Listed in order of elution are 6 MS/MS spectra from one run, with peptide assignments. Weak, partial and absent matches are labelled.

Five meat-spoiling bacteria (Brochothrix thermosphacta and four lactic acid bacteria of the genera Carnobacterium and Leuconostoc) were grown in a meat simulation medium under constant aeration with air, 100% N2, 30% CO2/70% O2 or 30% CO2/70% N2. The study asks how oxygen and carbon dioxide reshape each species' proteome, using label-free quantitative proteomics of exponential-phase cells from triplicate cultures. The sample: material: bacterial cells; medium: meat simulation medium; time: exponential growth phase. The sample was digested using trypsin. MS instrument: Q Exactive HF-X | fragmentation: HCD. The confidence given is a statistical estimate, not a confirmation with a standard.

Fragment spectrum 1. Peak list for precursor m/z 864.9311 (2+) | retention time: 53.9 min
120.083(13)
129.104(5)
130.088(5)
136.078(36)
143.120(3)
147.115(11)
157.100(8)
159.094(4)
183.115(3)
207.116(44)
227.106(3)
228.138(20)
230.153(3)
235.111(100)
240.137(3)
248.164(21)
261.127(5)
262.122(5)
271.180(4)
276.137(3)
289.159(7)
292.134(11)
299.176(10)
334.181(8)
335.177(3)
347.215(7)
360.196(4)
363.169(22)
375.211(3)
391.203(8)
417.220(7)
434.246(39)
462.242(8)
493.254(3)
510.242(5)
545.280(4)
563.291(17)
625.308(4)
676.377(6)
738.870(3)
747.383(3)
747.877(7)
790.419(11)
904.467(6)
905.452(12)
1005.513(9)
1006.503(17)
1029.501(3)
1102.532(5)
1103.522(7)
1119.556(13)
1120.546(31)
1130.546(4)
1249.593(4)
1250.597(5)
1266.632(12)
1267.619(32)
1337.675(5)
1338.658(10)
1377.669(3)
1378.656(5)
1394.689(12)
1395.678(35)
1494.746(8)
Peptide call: YAVGAFNTN(deam)NLEWTK
Estimated probability: 0.80
Other possibilities: YAVGAFN(deam)TNNLEWTK, 0.10
The doubt is over which residue is modified.
Identified fragments (first sequence):
120.083(13) "F immonium"
129.104(5) "y1-H2O"
130.088(5) "y1-NH3"
136.078(36) "Y immonium"
143.120(3) "?"
147.115(11) "y1"
157.100(8) "int(VG)"
159.094(4) "W immonium"
183.115(3) "?"
207.116(44) "a2"
227.106(3) "?"
228.138(20) "int(NL)"
230.153(3) "y2-H2O"
235.111(100) "b2"
240.137(3) "?"
248.164(21) "y2"
261.127(5) "?"
262.122(5) "int(FN)"
271.180(4) "?"
276.137(3) "int(GAF)"
289.159(7) "?"
292.134(11) "?"
299.176(10) "int(AVGA)"
334.181(8) "b3"
335.177(3) "?"
347.215(7) "?"
360.196(4) "?"
363.169(22) "int(FNT)"
375.211(3) "int(VGAF)"
391.203(8) "b4"
417.220(7) "y3-NH3"
434.246(39) "y3"
462.242(8) "b5"
493.254(3) "?"
510.242(5) "?"
545.280(4) "y4-H2O"
563.291(17) "y4"
625.308(4) "y10-H2O(2+)"
676.377(6) "y5"
738.870(3) "y13-H2O(2+)"
747.383(3) "?"
747.877(7) "y13(2+)"
790.419(11) "y6"
904.467(6) "?"
905.452(12) "y7"
1005.513(9) "?"
1006.503(17) "y8"
1029.501(3) "?"
1102.532(5) "y9-H2O"
1103.522(7) "y9-NH3"
1119.556(13) "?"
1120.546(31) "y9"
1130.546(4) "?"
1249.593(4) "y10-H2O"
1250.597(5) "y10-NH3"
1266.632(12) "?"
1267.619(32) "y10"
1337.675(5) "?"
1338.658(10) "y11"
1377.669(3) "y12-H2O"
1378.656(5) "y12-NH3"
1394.689(12) "?"
1395.678(35) "y12"
1494.746(8) "y13"

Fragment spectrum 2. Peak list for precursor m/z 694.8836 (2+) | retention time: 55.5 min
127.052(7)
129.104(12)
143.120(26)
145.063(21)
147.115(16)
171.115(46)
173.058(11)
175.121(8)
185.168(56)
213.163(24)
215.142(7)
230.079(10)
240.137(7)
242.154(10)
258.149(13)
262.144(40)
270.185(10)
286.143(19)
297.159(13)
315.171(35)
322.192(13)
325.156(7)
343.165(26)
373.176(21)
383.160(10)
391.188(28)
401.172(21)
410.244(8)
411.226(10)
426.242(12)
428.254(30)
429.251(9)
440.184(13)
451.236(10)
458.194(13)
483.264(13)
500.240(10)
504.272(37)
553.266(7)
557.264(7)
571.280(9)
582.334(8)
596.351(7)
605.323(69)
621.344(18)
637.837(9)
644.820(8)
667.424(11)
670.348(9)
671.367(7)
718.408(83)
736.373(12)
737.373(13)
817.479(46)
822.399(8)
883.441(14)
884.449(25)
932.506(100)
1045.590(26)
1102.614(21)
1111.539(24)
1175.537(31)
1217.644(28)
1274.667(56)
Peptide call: LGN(deam)GLDVLTLEDK as its M+1 isotope
Estimated probability: 0.90
Other possibilities: none
Taxon: Carnobacterium divergens
Identified fragments:
127.052(7) "?"
129.104(12) "y1-H2O"
143.120(26) "a2"
145.063(21) "int(GN(deam)-CO)"
147.115(16) "y1"
171.115(46) "b2"
173.058(11) "int(GN(deam))"
175.121(8) "?"
185.168(56) "int(VL-CO)"
213.163(24) "int(VL)"
215.142(7) "int(LT)"
230.079(10) "int(GN(deam)G)"
240.137(7) "?"
242.154(10) "?"
258.149(13) "a3"
262.144(40) "y2"
270.185(10) "?"
286.143(19) "b3"
297.159(13) "?"
315.171(35) "a4"
322.192(13) "?"
325.156(7) "b4-H2O"
343.165(26) "b4"
373.176(21) "y3-H2O"
383.160(10) "?"
391.188(28) "y3"
401.172(21) "int(N(deam)GLD)"
410.244(8) "?"
411.226(10) "?"
426.242(12) "?"
428.254(30) "?"
429.251(9) "?"
440.184(13) "?"
451.236(10) "?"
458.194(13) "?"
483.264(13) "?"
500.240(10) "?"
504.272(37) "y4"
553.266(7) "b6-H2O"
557.264(7) "?"
571.280(9) "b6"
582.334(8) "?"
596.351(7) "?"
605.323(69) "y5"
621.344(18) "?"
637.837(9) "y12(2+)"
644.820(8) "?"
667.424(11) "?"
670.348(9) "b7"
671.367(7) "?"
718.408(83) "y6"
736.373(12) "?"
737.373(13) "?"
817.479(46) "y7"
822.399(8) "?"
883.441(14) "?"
884.449(25) "?"
932.506(100) "y8"
1045.590(26) "y9"
1102.614(21) "y10"
1111.539(24) "?"
1175.537(31) "?"
1217.644(28) "y11"
1274.667(56) "y12"

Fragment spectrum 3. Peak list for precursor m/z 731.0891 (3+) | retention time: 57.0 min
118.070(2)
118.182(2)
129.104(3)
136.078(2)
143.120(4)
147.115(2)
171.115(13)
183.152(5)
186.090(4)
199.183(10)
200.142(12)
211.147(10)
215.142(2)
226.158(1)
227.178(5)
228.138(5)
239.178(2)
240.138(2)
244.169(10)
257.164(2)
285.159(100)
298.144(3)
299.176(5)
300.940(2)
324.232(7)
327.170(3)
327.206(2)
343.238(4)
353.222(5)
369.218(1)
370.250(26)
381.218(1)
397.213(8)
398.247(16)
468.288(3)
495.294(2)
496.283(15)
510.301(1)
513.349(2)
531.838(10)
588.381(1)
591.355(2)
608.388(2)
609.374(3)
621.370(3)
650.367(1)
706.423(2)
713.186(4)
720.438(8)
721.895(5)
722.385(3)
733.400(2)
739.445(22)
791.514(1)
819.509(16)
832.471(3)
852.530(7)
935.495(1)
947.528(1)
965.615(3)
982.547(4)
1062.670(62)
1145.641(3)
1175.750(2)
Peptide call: IIATQYLNKPIDAVMTVATK as its M+1 isotope
Estimated probability: 0.75
Other possibilities: something else, 0.25
Identified fragments:
118.070(2) "?"
118.182(2) "?"
129.104(3) "y1-H2O"
136.078(2) "Y immonium"
143.120(4) "?"
147.115(2) "y1"
171.115(13) "?"
183.152(5) "?"
186.090(4) "?"
199.183(10) "a2"
200.142(12) "?"
211.147(10) "?"
215.142(2) "?"
226.158(1) "?"
227.178(5) "b2"
228.138(5) "?"
239.178(2) "?"
240.138(2) "?"
244.169(10) "?"
257.164(2) "?"
285.159(100) "?"
298.144(3) "?"
299.176(5) "?"
300.940(2) "?"
324.232(7) "?"
327.170(3) "?"
327.206(2) "?"
343.238(4) "?"
353.222(5) "?"
369.218(1) "?"
370.250(26) "?"
381.218(1) "?"
397.213(8) "?"
398.247(16) "?"
468.288(3) "?"
495.294(2) "?"
496.283(15) "?"
510.301(1) "b5-NH3"
513.349(2) "?"
531.838(10) "?"
588.381(1) "?"
591.355(2) "?"
608.388(2) "?"
609.374(3) "?"
621.370(3) "?"
650.367(1) "y6"
706.423(2) "?"
713.186(4) "?"
720.438(8) "?"
721.895(5) "?"
722.385(3) "?"
733.400(2) "?"
739.445(22) "?"
791.514(1) "?"
819.509(16) "?"
832.471(3) "y15(2+)"
852.530(7) "?"
935.495(1) "y9"
947.528(1) "?"
965.615(3) "?"
982.547(4) "y18(2+)"
1062.670(62) "?"
1145.641(3) "y11"
1175.750(2) "?"

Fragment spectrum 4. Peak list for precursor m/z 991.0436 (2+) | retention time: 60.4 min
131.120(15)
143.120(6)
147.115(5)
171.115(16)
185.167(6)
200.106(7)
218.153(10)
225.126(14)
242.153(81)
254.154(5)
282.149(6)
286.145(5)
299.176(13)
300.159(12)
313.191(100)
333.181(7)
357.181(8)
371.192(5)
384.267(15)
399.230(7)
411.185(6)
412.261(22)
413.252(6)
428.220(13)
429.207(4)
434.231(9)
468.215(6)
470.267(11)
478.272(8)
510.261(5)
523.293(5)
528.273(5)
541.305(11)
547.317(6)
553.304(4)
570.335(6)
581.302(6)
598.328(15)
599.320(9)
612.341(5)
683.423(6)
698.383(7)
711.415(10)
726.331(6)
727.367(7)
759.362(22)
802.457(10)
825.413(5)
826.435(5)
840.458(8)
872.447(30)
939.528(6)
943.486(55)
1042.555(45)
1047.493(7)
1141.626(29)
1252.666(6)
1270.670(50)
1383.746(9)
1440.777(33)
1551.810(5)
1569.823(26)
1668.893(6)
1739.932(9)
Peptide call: IQAVEGIEVVAIN(-nh3)DLTDAK
Estimated probability: 0.75
Other possibilities: something else, 0.25
Identified fragments:
131.120(15) "?"
143.120(6) "int(AV-CO)"
147.115(5) "y1"
171.115(16) "int(AV)"
185.167(6) "?"
200.106(7) "int(QA)"
218.153(10) "y2"
225.126(14) "b2-NH3"
242.153(81) "b2"
254.154(5) "?"
282.149(6) "int(AIN(-nh3))"
286.145(5) "int(VEG)"
299.176(13) "int(QAV)"
300.159(12) "int(AVE)"
313.191(100) "b3"
333.181(7) "y3"
357.181(8) "int(AVEG)"
371.192(5) "?"
384.267(15) "a4"
399.230(7) "int(VEGI)"
411.185(6) "?"
412.261(22) "b4"
413.252(6) "?"
428.220(13) "int(QAVE)"
429.207(4) "int(EGIE)"
434.231(9) "y4"
468.215(6) "?"
470.267(11) "?"
478.272(8) "?"
510.261(5) "?"
523.293(5) "b5-H2O"
528.273(5) "?"
541.305(11) "b5"
547.317(6) "y5"
553.304(4) "?"
570.335(6) "a6"
581.302(6) "b6-NH3"
598.328(15) "b6"
599.320(9) "?"
612.341(5) "?"
683.423(6) "a7"
698.383(7) "?"
711.415(10) "b7"
726.331(6) "?"
727.367(7) "?"
759.362(22) "y7"
802.457(10) "?"
825.413(5) "?"
826.435(5) "y16-NH3(2+)"
840.458(8) "b8"
872.447(30) "y8"
939.528(6) "b9"
943.486(55) "y9"
1042.555(45) "y10"
1047.493(7) "?"
1141.626(29) "y11"
1252.666(6) "y12-H2O"
1270.670(50) "y12"
1383.746(9) "y13"
1440.777(33) "y14"
1551.810(5) "y15-H2O"
1569.823(26) "y15"
1668.893(6) "y16"
1739.932(9) "y17"

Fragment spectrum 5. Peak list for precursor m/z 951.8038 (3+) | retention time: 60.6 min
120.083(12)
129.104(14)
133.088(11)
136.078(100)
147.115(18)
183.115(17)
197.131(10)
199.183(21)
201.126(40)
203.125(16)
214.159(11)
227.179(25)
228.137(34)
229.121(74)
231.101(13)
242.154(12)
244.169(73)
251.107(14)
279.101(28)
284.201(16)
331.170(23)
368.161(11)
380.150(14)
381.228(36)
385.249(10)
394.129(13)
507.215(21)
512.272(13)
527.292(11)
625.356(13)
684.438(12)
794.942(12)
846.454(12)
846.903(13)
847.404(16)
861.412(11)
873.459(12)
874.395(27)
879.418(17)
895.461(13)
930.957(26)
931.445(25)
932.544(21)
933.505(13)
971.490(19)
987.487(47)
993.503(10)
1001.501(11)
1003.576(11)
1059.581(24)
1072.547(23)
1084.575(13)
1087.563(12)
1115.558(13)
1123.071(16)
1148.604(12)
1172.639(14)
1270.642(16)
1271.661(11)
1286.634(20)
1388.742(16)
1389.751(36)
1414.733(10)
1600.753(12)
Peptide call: LDYDTTGLLLM(ox)TNDGELSQMLMHPK as its M+1 isotope
Estimated probability: 0.99
Other possibilities: none
Identified fragments:
120.083(12) "?"
129.104(14) "y1-H2O"
133.088(11) "?"
136.078(100) "Y immonium"
147.115(18) "y1"
183.115(17) "?"
197.131(10) "?"
199.183(21) "int(LL-CO)"
201.126(40) "a2"
203.125(16) "?"
214.159(11) "?"
227.179(25) "int(LL)"
228.137(34) "?"
229.121(74) "b2"
231.101(13) "?"
242.154(12) "?"
244.169(73) "y2"
251.107(14) "int(DY-CO)"
279.101(28) "int(DY)"
284.201(16) "int(GLL)"
331.170(23) "?"
368.161(11) "?"
380.150(14) "int(YDT)"
381.228(36) "y3"
385.249(10) "int(TGLL)"
394.129(13) "int(DYD)"
507.215(21) "b4"
512.272(13) "y4"
527.292(11) "?"
625.356(13) "y5"
684.438(12) "?"
794.942(12) "?"
846.454(12) "?"
846.903(13) "?"
847.404(16) "?"
861.412(11) "b8-H2O"
873.459(12) "?"
874.395(27) "y15(2+)"
879.418(17) "b8"
895.461(13) "?"
930.957(26) "y16(2+)"
931.445(25) "?"
932.544(21) "?"
933.505(13) "?"
971.490(19) "y8"
987.487(47) "y17(2+)"
993.503(10) "?"
1001.501(11) "?"
1003.576(11) "?"
1059.581(24) "?"
1072.547(23) "y19(2+)"
1084.575(13) "y9"
1087.563(12) "?"
1115.558(13) "?"
1123.071(16) "y20(2+)"
1148.604(12) "?"
1172.639(14) "?"
1270.642(16) "y11"
1271.661(11) "?"
1286.634(20) "?"
1388.742(16) "?"
1389.751(36) "?"
1414.733(10) "?"
1600.753(12) "y14"

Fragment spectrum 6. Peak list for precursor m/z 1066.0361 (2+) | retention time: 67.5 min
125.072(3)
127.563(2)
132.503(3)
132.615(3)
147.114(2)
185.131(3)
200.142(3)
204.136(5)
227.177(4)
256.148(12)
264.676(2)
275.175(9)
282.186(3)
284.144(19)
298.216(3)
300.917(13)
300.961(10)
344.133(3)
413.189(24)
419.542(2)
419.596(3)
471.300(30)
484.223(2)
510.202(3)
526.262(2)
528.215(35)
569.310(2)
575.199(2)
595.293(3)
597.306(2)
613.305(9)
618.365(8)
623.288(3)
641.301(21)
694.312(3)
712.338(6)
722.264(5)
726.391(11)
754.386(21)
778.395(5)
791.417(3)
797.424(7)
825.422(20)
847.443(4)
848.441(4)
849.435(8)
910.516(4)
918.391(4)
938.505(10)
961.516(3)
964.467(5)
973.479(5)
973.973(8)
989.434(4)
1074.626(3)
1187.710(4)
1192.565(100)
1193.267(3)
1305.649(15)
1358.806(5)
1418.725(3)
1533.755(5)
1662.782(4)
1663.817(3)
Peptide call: ALPWEDLLPMDAC(cam)FPVAGK as its M+1 isotope
Estimated probability: 0.99
Other possibilities: none
Identified fragments:
125.072(3) "?"
127.563(2) "?"
132.503(3) "?"
132.615(3) "?"
147.114(2) "y1"
185.131(3) "b2"
200.142(3) "?"
204.136(5) "y2"
227.177(4) "int(LL)"
256.148(12) "int(PW-CO)"
264.676(2) "?"
275.175(9) "y3"
282.186(3) "b3"
284.144(19) "int(PW)"
298.216(3) "?"
300.917(13) "?"
300.961(10) "?"
344.133(3) "int(PMD)"
413.189(24) "int(PWE)"
419.542(2) "?"
419.596(3) "?"
471.300(30) "y5"
484.223(2) "?"
510.202(3) "?"
526.262(2) "?"
528.215(35) "int(PWED)"
569.310(2) "a5"
575.199(2) "int(PMDAC(cam))"
595.293(3) "?"
597.306(2) "b5"
613.305(9) "?"
618.365(8) "y6"
623.288(3) "?"
641.301(21) "int(PWEDL)"
694.312(3) "b6-H2O"
712.338(6) "b6"
722.264(5) "?"
726.391(11) "?"
754.386(21) "int(PWEDLL)"
778.395(5) "y7"
791.417(3) "?"
797.424(7) "a7"
825.422(20) "b7"
847.443(4) "?"
848.441(4) "?"
849.435(8) "y8"
910.516(4) "a8"
918.391(4) "?"
938.505(10) "b8"
961.516(3) "?"
964.467(5) "y9"
973.479(5) "y17(2+)"
973.973(8) "y17(2+)+i"
989.434(4) "?"
1074.626(3) "?"
1187.710(4) "?"
1192.565(100) "y11"
1193.267(3) "?"
1305.649(15) "y12"
1358.806(5) "?"
1418.725(3) "y13"
1533.755(5) "y14"
1662.782(4) "y15"
1663.817(3) "?"